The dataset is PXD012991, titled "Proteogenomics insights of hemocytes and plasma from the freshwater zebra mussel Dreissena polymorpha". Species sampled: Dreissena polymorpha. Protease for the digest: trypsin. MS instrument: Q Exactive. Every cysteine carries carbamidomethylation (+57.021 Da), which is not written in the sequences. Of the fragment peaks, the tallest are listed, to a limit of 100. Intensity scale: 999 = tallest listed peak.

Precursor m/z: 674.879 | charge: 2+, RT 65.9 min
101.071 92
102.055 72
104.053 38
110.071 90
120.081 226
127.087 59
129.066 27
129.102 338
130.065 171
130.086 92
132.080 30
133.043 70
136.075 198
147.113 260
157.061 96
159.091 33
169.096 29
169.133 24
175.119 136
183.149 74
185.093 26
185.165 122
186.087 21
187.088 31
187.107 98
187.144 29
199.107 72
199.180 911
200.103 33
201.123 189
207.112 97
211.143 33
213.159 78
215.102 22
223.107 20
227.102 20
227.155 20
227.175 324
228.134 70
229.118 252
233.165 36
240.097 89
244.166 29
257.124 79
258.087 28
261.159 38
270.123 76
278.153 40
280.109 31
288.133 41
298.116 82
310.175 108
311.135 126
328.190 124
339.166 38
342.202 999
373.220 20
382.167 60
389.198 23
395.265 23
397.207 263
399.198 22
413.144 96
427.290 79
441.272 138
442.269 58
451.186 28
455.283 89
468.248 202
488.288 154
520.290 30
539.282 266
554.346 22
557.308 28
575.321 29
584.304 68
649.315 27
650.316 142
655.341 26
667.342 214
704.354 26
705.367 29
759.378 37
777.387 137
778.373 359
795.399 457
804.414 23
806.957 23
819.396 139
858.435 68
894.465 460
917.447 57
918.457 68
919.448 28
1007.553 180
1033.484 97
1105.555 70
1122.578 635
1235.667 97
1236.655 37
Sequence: ILDLVQQAASYK - very strong, 99%
Calculated monoisotopic mass: 1347.7398 Da
Protein match: Ribosomal protein eL8/eL30/eS12/Gadd45 domain-containing protein (DPMN_032528, A0A9D4M3X6)
Residues: 21-32
Taxon: Dreissena polymorpha
Order not fixed by the main ion series: none
Interpreted peaks: imm. Q at 101.071, y_1-H2O at 129.102, y_1-NH3 at 130.086, imm. Y at 136.075, y_1 at 147.113, internal LV-CO at 185.165, a_2 at 199.180, internal QA at 200.103, internal LD-CO at 201.123, internal LV at 213.159, b_2 at 227.175, internal VQ at 228.134, internal LD at 229.118, internal QQ at 257.124, y_2 at 310.175, b_3 at 342.202, y_7-H2O^2 at 389.198, y_3 at 397.207, internal QQAA at 399.198, a_4 at 427.290, internal LDLV at 441.272, b_4 at 455.283, y_4 at 468.248, y_5 at 539.282, y_6-NH3 at 650.316, y_6 at 667.342, y_7-H2O at 777.387, y_7-NH3 at 778.373, y_7 at 795.399, y_8 at 894.465, y_9 at 1007.553, y_10-NH3 at 1105.555, y_10 at 1122.578, y_11 at 1235.667